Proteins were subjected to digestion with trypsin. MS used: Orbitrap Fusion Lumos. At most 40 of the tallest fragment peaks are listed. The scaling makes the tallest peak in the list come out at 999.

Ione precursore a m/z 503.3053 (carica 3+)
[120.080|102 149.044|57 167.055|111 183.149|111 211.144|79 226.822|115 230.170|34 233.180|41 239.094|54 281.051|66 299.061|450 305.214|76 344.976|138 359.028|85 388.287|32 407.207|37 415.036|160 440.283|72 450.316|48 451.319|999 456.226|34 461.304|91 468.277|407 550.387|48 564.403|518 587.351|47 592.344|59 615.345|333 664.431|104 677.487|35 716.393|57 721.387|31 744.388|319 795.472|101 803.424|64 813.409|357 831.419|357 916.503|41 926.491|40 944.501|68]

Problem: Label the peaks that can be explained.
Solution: 451.319: y1+ +K[+304.2071]; 564.403: y2+ +L; 677.487: y3+ +L; 468.277: b1+ +[+304.2071]-Y; 615.345: b2+ +F; 744.388: b3+ +E; 831.419: b4+ +S; 944.501: b5+ +L; 813.409: b4-H2O+; 926.491: b5-H2O+; 440.283: a1+; 587.351: a2+; 716.393: a3+; 803.424: a4+; 916.503: a5+; 120.080: F immonium; 305.214: whole tag

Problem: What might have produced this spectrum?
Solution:
* [+304.2071]-YFESLLK[+304.2071] (near certain)

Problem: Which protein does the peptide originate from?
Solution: Uncharacterized protein (Bd0225, Q6MR73), residues 197 to 203.